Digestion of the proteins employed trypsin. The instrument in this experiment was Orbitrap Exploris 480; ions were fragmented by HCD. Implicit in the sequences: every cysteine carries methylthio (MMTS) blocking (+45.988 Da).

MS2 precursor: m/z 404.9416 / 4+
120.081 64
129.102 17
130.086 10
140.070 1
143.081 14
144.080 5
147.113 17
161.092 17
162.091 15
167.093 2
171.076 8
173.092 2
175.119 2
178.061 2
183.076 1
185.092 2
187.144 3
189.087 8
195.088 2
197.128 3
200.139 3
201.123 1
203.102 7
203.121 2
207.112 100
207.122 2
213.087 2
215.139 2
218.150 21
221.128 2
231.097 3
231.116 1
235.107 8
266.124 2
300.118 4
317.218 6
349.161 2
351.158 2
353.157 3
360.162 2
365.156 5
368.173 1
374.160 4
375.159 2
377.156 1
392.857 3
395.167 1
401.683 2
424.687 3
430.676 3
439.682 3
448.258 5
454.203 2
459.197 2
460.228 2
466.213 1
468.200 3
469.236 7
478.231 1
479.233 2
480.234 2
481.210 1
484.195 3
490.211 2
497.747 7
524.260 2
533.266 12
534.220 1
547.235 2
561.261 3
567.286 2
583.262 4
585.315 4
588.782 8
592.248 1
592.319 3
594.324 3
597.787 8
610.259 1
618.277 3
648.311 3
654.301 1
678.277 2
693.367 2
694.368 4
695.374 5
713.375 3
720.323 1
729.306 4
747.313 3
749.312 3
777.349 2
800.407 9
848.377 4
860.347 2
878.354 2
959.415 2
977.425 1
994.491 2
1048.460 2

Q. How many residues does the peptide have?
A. The peptide is 15 residues long.

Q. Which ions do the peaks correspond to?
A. 120.081 immonium F, 129.102 y1-H2O, 130.086 y1-NH3, 147.113 y1, 161.092 int(ST-CO), 167.093 int(GH-CO), 171.076 int(ST-H2O), 189.087 int(ST), 195.088 int(GH), 200.139 y2-H2O, 201.123 y2-NH3, 203.102 int(TE-CO), 203.121 int(MV-CO), 207.112 a2, 213.087 int(TE-H2O), 218.150 y2, 231.097 int(TE), 231.116 int(MV), 235.107 b2, 266.124 int(QH), 317.218 y3, 353.157 int(HSQ), 368.173 int(HMV), 395.167 int(EAGH), 448.258 y4, 460.228 y8-H2O++, 469.236 y8++, 484.195 int(SQHM), 490.211 int(HSQH), 497.747 y9++, 524.260 y10-H2O++, 533.266 y10++, 534.220 b5-H2O, 585.315 y5, 588.782 y11-H2O++, 597.787 y11++, 648.311 y12++, 713.375 y6, 800.407 y7, 994.491 y9

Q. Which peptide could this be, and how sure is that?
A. {"SFSTEAGHSQHMVAK": "very high, 99%"}

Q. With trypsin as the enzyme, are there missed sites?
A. No missed sites.